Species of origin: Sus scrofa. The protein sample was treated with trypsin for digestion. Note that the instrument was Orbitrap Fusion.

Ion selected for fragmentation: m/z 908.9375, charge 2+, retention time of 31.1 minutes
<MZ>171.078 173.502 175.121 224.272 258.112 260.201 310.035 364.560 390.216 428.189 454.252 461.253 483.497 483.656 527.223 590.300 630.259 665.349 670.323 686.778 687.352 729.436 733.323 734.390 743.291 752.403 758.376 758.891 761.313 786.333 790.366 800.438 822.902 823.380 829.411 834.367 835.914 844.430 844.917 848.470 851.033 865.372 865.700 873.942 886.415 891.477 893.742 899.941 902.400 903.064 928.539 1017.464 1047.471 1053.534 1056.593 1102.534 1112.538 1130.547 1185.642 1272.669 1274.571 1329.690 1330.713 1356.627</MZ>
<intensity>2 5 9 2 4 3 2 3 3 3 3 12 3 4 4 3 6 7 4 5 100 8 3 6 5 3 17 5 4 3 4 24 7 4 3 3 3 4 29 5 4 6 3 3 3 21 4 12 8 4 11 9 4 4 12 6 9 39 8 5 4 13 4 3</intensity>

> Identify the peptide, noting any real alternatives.
ATEGEGSEQKIPEATNR
Posterior probability: 0.99

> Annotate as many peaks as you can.
175.121 y1, 258.112 internal EQ, 390.216 y3, 461.253 y4, 527.223 b6-H2O, 590.300 y5, 665.349 y12(2+), 670.323 y6-NH3, 687.352 y6, 743.291 b8-H2O, 758.376 y14(2+), 761.313 b8, 800.438 y7, 822.902 y15(2+), 899.941 parent-H2O(2+), 928.539 y8, 1017.464 b10, 1056.593 y9, 1112.538 b11-H2O, 1130.547 b11, 1185.642 y10, 1272.669 y11, 1329.690 y12, 1356.627 b13